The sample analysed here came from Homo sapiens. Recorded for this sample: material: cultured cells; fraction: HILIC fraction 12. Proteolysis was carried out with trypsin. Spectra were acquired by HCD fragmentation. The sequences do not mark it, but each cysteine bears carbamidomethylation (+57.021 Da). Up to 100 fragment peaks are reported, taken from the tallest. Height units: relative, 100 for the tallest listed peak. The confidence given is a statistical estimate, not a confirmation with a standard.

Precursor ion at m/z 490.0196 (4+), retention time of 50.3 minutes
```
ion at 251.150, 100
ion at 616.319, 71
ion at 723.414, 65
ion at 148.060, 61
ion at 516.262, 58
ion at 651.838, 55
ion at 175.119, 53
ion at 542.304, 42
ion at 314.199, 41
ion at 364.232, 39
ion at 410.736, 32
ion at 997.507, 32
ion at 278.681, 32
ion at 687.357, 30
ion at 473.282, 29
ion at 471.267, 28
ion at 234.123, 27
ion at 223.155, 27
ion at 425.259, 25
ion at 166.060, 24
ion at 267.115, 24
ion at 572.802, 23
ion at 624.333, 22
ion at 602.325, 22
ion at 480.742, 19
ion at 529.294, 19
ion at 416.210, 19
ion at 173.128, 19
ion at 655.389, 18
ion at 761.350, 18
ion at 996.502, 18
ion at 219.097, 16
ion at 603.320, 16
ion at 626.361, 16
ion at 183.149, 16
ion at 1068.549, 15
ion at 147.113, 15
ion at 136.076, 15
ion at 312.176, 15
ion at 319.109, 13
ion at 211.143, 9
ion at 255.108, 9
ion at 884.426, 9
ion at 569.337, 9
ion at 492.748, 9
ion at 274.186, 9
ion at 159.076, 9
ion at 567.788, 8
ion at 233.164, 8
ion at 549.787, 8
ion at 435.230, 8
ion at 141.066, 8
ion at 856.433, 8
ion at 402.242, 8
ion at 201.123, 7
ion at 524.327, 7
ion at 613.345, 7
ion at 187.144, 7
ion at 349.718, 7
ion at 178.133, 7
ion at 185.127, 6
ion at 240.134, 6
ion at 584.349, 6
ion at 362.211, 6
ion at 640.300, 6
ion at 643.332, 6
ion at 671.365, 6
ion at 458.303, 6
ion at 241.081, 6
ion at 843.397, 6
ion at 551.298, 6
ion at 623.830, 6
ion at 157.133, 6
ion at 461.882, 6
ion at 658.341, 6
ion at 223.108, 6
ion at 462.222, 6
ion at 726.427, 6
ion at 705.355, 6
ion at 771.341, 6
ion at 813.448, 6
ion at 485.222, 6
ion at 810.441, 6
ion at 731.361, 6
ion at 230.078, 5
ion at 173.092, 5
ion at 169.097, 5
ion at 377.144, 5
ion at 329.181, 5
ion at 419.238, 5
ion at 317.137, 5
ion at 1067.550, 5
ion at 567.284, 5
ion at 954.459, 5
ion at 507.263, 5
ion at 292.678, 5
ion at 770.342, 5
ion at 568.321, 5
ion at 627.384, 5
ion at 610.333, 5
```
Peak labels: y1 +R 175.119, y3 +PY 435.230, y7++ 480.742, y8++ +A 516.262, y9++ +I 572.802, y10++ +S 616.319, y11++ +A 651.838, y12++ +A 687.357, b4 471.267, b5 +I 584.349, b5++ 292.678, b6 +A 655.389, b7 +A 726.427, b8 +S 813.448, b15++ 810.441, y5-NH3 705.355, y8-H2O++ 507.263, y11-NH3++ 643.332, Imm-Y 136.076
Candidate sequences:
1) RKGEIAASIATHMRPYR 99%
Modifications: none
Molecular formula: C84H141N29O23S
Theoretical neutral mass: 1956.0476 Da
Error: +0.9 ppm
Intensity explained: 26%
Precursor neutral mass: 1956.049 Da